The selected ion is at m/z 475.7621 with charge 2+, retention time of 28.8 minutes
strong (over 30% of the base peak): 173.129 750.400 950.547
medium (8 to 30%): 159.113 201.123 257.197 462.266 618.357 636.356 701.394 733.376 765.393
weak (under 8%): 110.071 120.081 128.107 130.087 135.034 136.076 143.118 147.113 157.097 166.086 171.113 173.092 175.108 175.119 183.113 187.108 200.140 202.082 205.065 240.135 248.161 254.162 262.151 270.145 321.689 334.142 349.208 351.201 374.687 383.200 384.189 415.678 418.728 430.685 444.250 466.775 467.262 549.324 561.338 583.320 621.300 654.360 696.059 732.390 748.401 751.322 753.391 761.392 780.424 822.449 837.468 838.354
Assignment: LSNSTKTSL
Probability: 0.98
Modified residues: none
Elemental formula: C39H71N11O16
Precursor mass error: +1.7 ppm
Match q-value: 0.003
Protein match: DnaJ homolog subfamily C member 16 (DNAJC16, Q9Y2G8)
Protein positions: 629-637
Organism: Homo sapiens
Precursor neutral mass: 949.510 Da
Annotated peaks:
- 549.324: y5
- 636.356: y6
- 750.400: y7
- 201.123: b2
- 732.390: b7
- 733.376: y7-NH3
- 183.113: b2-H2O
- 384.189: b4-H2O
- 173.129: a2
- 202.082: internal SN

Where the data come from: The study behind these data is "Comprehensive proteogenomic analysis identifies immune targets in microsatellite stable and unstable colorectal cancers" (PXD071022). The sample analysed here came from Homo sapiens. Recorded for this sample: material: primary tumor tissue (colon); clinical group: colorectal adenocarcinoma; extract: HLA class I peptides (W6/32 immunoprecipitation). Digestion protocol: none (no protease). MS instrument: Orbitrap Ascend.